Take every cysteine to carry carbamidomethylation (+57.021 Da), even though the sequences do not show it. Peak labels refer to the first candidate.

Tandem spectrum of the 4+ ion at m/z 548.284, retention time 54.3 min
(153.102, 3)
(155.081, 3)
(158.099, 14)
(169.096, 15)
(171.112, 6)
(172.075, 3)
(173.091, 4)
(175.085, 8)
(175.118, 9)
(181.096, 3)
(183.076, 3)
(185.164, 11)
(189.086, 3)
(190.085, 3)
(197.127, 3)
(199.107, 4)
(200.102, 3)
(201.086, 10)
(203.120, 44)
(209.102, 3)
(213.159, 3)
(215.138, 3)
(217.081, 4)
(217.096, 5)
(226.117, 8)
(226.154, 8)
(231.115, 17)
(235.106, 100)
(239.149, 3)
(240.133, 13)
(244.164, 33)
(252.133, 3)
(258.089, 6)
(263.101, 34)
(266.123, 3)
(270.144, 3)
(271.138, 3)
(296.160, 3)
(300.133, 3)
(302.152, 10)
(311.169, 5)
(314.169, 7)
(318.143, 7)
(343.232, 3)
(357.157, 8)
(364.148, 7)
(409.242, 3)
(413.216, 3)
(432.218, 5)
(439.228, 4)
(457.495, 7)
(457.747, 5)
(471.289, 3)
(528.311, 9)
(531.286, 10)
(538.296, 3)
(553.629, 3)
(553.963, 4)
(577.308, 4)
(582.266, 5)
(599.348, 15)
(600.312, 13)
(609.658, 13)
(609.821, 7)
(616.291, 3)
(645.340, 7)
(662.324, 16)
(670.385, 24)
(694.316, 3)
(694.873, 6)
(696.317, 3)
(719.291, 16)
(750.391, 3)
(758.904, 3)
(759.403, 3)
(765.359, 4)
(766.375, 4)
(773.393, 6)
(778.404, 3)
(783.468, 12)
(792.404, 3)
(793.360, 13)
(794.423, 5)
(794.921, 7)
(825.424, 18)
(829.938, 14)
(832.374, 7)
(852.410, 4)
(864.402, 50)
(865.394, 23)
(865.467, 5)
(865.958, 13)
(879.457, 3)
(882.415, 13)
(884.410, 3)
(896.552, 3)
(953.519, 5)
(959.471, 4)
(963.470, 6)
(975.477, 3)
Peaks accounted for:
y2 +PK 244.164
y3 +V 343.232
y4^2+ +C 252.133
y5 +P 600.312
y7 +PQ 825.424
y7^2+ 413.216
y8 +K 953.519
y10^2+ +HQ 609.821
y11^2+ +A 645.340
y12^2+ +V 694.873
y13^2+ +Q 758.904
y14^2+ +A 794.423
y15^2+ +A 829.938
y15^3+ 553.629
y16^3+ +A 577.308
y17^3+ +P 609.658
y17^4+ 457.495
b2 +DF 263.101
b3 +T 364.148
y2-H2O 226.154
y13-NH3^2+ 750.391
b9-NH3 884.410
a2 235.106
int PAA 240.133
int TPA 270.144
int AAQ 271.138
int PAAA 311.169
int PCV 357.157
int PAAAQ 439.228
int PAAAQV 538.296
int PQPCV 582.266
y17^4+ iso1 457.747
y15^3+ iso1 553.963
y13^2+ iso1 759.403
y14^2+ iso1 794.921
Sequence: DFTPAAAQVAHQKPQPCVPK (confidence 0.99)
Modifications: only the fixed ones; Theoretical neutral mass: 2189.1052 Da; Cleavages seen: 15 of 19; Protein match: Death-associated protein (DAP, A0A671VVP4); Location: 70-89; Residues the ladder does not order: D1-F2, H11-Q12, P14-Q15, P19-K20
Another precursor seems to contribute: EALLAAGPQVK, charge 2, m/z 548.82; its peaks: b2 201.086, b3 314.169, y4 471.289, y5 528.311, y6 599.348, y7 670.385, y8 783.468, y9 896.552

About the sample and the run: The sample was taken from Sparus aurata. Sample conditions: material: skin mucus; treatment: hypoxia. Proteolysis: trypsin. Run on Q Exactive.